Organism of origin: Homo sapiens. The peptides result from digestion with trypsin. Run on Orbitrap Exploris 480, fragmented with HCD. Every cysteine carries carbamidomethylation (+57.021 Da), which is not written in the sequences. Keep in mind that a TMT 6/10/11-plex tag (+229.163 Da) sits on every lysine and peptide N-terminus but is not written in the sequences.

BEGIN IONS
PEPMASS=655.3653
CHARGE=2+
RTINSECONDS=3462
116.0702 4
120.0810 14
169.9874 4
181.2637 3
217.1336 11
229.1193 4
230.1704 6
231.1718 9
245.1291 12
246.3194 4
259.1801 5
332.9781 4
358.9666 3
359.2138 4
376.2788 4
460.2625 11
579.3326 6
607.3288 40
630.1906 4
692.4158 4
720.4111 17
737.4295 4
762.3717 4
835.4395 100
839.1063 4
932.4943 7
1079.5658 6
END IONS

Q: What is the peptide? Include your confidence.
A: ETFLDPFVL, very strong

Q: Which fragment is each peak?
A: Imm-F = 120.0810 | internal PF-28 = 217.1336 | internal LD = 229.1193 | intact tag = 230.1704 | y2 = 231.1718 | internal PF = 245.1291 | b1 = 359.2138 | b2 = 460.2625 | a3 = 579.3326 | b3 = 607.3288 | a4 = 692.4158 | b4 = 720.4111 | b5 = 835.4395 | b6 = 932.4943 | b7 = 1079.5658